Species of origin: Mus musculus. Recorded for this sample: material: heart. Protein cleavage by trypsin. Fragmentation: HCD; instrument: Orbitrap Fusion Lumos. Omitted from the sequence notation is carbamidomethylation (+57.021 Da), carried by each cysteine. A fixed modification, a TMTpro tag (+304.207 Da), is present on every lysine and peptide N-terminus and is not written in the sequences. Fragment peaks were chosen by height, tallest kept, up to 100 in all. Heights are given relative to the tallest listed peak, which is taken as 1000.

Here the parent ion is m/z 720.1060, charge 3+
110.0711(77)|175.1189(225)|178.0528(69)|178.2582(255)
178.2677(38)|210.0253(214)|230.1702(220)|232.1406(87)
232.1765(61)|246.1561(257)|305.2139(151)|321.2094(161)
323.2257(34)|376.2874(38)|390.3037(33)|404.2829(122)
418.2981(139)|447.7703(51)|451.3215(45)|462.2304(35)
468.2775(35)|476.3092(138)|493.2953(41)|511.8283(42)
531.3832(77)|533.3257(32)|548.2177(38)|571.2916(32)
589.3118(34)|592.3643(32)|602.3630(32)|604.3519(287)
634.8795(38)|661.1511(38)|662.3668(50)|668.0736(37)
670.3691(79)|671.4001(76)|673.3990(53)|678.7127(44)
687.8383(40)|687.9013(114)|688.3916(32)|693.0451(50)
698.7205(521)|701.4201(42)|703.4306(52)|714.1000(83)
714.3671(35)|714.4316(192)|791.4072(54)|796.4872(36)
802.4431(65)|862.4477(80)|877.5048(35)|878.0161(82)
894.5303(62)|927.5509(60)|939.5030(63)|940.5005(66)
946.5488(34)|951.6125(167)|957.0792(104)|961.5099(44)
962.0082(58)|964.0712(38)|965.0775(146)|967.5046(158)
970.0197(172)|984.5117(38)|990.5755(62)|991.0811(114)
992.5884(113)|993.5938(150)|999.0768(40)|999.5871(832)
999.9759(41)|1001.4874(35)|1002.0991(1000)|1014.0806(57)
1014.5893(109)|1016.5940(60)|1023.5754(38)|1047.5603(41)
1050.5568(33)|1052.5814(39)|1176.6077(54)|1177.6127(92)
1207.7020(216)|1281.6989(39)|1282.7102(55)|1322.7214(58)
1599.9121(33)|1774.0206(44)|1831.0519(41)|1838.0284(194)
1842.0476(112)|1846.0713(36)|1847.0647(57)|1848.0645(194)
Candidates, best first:
* VKDALEKSEAR, confident
Molecular formula: C76[13C]21H167N19[15N]6O28
Precursor error: +1.0 ppm
Explained intensity: 23%
Bonds covered: 9 of 10
Order taken from the database: S8-E9
Peak labels:
y1: 175.1189
y2: 246.1561
whole tag: 305.2139
a1: 376.2874
b1: 404.2829
y5(2+): 447.7703
y4: 462.2304
b3(2+): 476.3092
b4(2+): 511.8283
y8(2+): 604.3519
parent-H2O(3+): 714.1000
parent-NH3(3+): 714.4316
y5-NH3: 877.5048
y10(2+): 878.0161
y5: 894.5303
b3: 951.6125
b9(2+): 957.0792
y6: 1023.5754
y8: 1207.7020
y9: 1322.7214